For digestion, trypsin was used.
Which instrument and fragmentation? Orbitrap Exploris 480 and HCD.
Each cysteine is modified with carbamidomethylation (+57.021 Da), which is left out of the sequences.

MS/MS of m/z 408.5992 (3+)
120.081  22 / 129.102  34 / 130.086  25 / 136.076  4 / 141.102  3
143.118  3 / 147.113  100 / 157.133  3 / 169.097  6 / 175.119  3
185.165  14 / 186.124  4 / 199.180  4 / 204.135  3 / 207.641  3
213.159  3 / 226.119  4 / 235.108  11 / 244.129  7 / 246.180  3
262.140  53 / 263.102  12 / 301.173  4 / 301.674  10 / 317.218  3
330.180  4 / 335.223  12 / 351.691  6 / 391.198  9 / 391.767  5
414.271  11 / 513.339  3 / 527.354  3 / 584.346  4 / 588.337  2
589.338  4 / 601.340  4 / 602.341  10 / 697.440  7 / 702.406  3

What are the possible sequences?
1. RKELGILPAVK [0.99]

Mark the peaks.
y1-H2O 129.102 | y1-NH3 130.086 | y1 147.113 | y4++ 207.641 | y2 246.180 | y3 317.218 | y4 414.271 | y5 527.354 | b5 584.346 | b6 697.440